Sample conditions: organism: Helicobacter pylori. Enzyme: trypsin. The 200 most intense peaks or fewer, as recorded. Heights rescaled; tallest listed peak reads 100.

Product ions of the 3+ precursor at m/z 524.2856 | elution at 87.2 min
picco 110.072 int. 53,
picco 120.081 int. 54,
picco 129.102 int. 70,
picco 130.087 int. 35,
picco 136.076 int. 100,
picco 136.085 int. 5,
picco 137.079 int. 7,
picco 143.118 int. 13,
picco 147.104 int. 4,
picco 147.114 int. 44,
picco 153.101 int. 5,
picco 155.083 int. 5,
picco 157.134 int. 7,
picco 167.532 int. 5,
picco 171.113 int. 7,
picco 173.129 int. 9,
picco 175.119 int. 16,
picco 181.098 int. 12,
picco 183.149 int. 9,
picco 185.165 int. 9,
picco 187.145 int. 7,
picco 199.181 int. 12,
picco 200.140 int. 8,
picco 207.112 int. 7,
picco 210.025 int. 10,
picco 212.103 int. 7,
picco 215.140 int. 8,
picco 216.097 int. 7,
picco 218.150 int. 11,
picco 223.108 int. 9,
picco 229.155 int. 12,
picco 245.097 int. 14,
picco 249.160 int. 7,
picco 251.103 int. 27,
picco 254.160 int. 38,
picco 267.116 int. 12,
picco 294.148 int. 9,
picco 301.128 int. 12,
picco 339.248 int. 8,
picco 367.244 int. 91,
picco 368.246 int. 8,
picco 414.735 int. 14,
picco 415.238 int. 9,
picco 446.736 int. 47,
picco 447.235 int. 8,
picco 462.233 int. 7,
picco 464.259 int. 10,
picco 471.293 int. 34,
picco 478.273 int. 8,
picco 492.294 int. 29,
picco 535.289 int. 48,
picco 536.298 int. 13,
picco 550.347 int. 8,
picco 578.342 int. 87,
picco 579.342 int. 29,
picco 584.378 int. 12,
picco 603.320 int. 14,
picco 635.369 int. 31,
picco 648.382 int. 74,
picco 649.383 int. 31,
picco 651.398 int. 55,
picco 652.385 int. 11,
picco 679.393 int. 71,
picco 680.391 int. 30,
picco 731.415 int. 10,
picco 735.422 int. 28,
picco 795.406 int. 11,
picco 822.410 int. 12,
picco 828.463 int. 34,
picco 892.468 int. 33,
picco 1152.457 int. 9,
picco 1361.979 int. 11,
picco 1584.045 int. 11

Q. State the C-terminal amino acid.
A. The residue is lysine (K).

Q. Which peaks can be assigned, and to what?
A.
129.102 y1-H2O+
130.087 y1-NH3+
143.118 int(LG-CO)
147.114 y1+
171.113 int(LG)
175.119 b3-H2O++
212.103 int(PN)
216.097 int(NT)
245.097 int(PM[+15.9949])
254.160 b2+
294.148 y2+
339.248 a3+
367.244 b3+
368.246 b3+ isotope
414.735 y8-CH4SO++
415.238 y8-CH4SO++ isotope
446.736 y8++
447.235 y8++ isotope
471.293 y5-CH4SO+
478.273 y4+
535.289 y5+
550.347 a5+
578.342 b5+
579.342 b5+ isotope
584.378 y6-CH4SO+
648.382 y6+
649.383 y6+ isotope
651.398 a6+
679.393 b6+
680.391 b6+ isotope
731.415 y7-CH4SO+
795.406 y7+
828.463 y8-CH4SO+
892.468 y8+

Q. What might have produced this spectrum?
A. RPIPNTPM[+15.9949]LGALM[+15.9949]K [firm, 99%]

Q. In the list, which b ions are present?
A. b2, b3, b5 and b6.

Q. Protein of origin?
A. Pyruvate ferredoxin oxidoreductase (porC, A0AB36S2Q1, Helicobacter pylori), residues 131 to 144; number of other genes with the same peptide: 7.

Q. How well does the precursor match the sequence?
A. theoretical_mz=524.2863; error=-1.4 ppm.

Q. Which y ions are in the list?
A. y1, y2, y4, y5, y6, y7 and y8.